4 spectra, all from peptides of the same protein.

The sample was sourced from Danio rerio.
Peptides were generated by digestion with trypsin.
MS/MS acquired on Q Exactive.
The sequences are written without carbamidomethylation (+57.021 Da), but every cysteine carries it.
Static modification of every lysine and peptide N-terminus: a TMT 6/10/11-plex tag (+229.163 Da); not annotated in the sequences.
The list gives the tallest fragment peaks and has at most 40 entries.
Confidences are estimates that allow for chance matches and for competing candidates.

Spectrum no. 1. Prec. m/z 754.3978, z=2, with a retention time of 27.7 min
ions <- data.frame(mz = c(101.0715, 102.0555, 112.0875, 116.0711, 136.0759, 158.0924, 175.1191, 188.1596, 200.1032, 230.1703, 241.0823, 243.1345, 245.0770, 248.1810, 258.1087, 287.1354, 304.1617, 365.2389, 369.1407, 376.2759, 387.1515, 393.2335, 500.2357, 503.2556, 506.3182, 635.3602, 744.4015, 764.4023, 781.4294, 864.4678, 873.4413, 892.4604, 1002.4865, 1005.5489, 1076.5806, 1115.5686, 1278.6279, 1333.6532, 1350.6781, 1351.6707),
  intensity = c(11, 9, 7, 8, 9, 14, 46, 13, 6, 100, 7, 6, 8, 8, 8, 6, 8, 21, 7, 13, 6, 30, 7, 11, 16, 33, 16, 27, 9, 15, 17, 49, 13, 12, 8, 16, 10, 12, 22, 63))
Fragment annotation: [(175.1191, "y1"), (304.1617, "y2"), (503.2556, "y4"), (744.4015, "y6"), (873.4413, "y7"), (1002.4865, "y8"), (1115.5686, "y9"), (393.2335, "b1"), (506.3182, "b2"), (635.3602, "b3"), (764.4023, "b4"), (892.4604, "b5"), (1005.5489, "b6"), (1076.5806, "b7"), (158.0924, "y1-NH3"), (287.1354, "y2-NH3"), (365.2389, "a1"), (864.4678, "a5"), (200.1032, "internal-AQ"), (243.1345, "internal-LE"), (258.1087, "internal-EQ"), (369.1407, "internal-EEQ-H2O"), (387.1515, "internal-EEQ"), (500.2357, "internal-LEEQ"), (101.0715, "immonium Q"), (102.0555, "immonium E"), (112.0875, "immonium R-NH3"), (136.0759, "immonium Y"), (230.1703, "intact tag")]
Peptide call: YLEEQIAQER
Match confidence: 99%
Other contenders: nothing close

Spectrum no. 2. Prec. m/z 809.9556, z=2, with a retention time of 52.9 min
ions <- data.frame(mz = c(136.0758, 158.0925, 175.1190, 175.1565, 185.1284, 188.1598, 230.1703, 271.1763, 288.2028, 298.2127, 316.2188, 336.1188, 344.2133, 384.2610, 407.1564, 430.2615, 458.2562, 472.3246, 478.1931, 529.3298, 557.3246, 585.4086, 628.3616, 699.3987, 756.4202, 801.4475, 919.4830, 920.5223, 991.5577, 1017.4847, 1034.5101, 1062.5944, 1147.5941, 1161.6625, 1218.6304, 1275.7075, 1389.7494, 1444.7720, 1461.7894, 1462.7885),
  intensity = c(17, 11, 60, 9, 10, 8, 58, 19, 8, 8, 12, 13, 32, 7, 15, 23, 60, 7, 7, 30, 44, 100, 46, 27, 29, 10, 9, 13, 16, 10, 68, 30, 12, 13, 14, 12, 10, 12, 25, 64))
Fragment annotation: [(175.1190, "y1"), (288.2028, "y2"), (472.3246, "y4"), (585.4086, "y5"), (920.5223, "y8"), (991.5577, "y9"), (1062.5944, "y10"), (1161.6625, "y11"), (1275.7075, "y12"), (344.2133, "b1"), (458.2562, "b2"), (557.3246, "b3"), (628.3616, "b4"), (699.3987, "b5"), (756.4202, "b6"), (919.4830, "b7"), (1034.5101, "b8"), (1147.5941, "b9"), (1218.6304, "b10"), (158.0925, "y1-NH3"), (271.1763, "y2-NH3"), (384.2610, "y3-NH3"), (1017.4847, "b8-NH3"), (316.2188, "a1"), (430.2615, "a2"), (529.3298, "a3"), (801.4475, "parent-NH3++"), (185.1284, "internal-IA"), (298.2127, "internal-IAL"), (336.1188, "internal-GYD"), (407.1564, "internal-AGYD"), (136.0758, "immonium Y"), (230.1703, "intact tag")]
Peptide call: NNVAAGYDIALLR
Match confidence: 99%
Other contenders: nothing close

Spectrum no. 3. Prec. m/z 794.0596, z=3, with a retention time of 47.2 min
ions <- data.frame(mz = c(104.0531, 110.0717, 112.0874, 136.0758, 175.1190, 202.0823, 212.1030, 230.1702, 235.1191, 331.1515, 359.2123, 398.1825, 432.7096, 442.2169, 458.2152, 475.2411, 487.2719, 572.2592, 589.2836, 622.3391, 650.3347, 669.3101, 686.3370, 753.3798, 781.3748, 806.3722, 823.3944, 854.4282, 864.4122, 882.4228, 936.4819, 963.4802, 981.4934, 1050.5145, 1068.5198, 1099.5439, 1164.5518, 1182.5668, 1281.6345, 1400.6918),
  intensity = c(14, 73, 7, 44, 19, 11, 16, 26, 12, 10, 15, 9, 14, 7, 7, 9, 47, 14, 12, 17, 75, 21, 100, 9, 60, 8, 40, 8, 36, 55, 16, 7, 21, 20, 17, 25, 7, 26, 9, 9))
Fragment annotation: [(175.1190, "y1"), (475.2411, "y3"), (589.2836, "y4"), (686.3370, "y5"), (823.3944, "y6"), (936.4819, "y7"), (1099.5439, "y8"), (359.2123, "b1"), (487.2719, "b2"), (650.3347, "b3"), (781.3748, "b4"), (882.4228, "b5"), (981.4934, "b6"), (1068.5198, "b7"), (1182.5668, "b8"), (1281.6345, "b9"), (458.2152, "y3-NH3"), (572.2592, "y4-NH3"), (669.3101, "y5-NH3"), (806.3722, "y6-NH3"), (864.4122, "b5-H2O"), (963.4802, "b6-H2O"), (1050.5145, "b7-H2O"), (1164.5518, "b8-H2O"), (622.3391, "a3"), (753.3798, "a4"), (854.4282, "a5"), (202.0823, "internal-SN"), (212.1030, "internal-PN"), (235.1191, "internal-HP"), (398.1825, "internal-PNW"), (104.0531, "immonium M"), (110.0717, "immonium H"), (112.0874, "immonium R-NH3"), (136.0758, "immonium Y"), (230.1702, "intact tag")]
Peptide call: EQYMTVSNVYIHPNWNR
Match confidence: 99%
Other contenders: nothing close

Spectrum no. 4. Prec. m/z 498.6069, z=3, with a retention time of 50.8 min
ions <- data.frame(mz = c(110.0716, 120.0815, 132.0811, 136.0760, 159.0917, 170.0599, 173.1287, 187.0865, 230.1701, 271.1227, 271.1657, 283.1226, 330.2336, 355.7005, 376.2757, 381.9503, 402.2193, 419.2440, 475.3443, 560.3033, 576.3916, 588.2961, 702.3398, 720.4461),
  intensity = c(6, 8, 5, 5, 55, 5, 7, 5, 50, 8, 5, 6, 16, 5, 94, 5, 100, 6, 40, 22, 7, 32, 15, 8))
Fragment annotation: [(376.2757, "y1"), (475.3443, "y2"), (576.3916, "y3"), (720.4461, "y5"), (402.2193, "b2"), (588.2961, "b3"), (560.3033, "a3"), (159.0917, "immonium W"), (230.1701, "intact tag")]
Peptide call: GDWWGSTVK
Match confidence: 99%
Other contenders: nothing close

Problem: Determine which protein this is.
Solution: pancreatic elastase (cela1.6, Q6AZC0).

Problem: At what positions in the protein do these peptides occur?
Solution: YLEEQIAQER (20-29), EQYMTVSNVYIHPNWNR (98-114), NNVAAGYDIALLR (115-127), GDWWGSTVK (190-198).

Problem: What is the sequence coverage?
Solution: 49 of its 266 residues (18%).